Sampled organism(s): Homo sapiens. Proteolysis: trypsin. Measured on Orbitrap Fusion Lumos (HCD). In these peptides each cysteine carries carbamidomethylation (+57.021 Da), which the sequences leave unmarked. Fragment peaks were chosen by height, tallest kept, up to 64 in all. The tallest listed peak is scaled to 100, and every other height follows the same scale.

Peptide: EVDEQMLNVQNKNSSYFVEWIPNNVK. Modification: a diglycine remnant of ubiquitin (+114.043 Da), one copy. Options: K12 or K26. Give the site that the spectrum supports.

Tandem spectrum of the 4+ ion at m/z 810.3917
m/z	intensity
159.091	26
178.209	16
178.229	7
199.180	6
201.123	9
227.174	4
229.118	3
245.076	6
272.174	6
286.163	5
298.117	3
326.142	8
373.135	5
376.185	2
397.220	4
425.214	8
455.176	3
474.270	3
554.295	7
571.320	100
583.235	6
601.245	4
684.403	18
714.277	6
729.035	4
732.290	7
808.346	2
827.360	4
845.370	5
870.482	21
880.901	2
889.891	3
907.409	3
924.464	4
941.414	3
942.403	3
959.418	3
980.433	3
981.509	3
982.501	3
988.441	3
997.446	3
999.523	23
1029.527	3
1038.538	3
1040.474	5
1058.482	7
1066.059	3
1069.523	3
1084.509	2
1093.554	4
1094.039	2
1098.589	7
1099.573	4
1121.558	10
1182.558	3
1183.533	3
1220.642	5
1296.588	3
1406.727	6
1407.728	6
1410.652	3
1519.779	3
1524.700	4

So it is K12: EVDEQMLNVQNK(gg)NSSYFVEWIPNNVK. The observation of y5 at 571.320, y7 at 870.482 and y8 at 999.523 is consistent with K12 and inconsistent with K26.

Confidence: firm, 99%
Fragment ions: 474.270 y4; 571.320 y5; 286.163 y5 2+; 684.403 y6; 870.482 y7; 999.523 y8; 1098.589 y9; 229.118 b2; 601.245 b5; 732.290 b6; 845.370 b7; 959.418 b8; 1058.482 b9; 997.446 b16 2+; 554.295 y5-NH3; 981.509 y8-H2O; 982.501 y8-NH3; 455.176 b4-H2O; 583.235 b5-H2O; 714.277 b6-H2O; 827.360 b7-H2O; 1040.474 b9-H2O; 1524.700 b12-H2O; 907.409 b15-NH3 2+; 988.441 b16-H2O 2+; 201.123 a2; 245.076 int. DE; 373.135 int. DEQ; 376.185 int. FVE; 397.220 int. WIP; 425.214 int. PNNV; 159.091 immonium W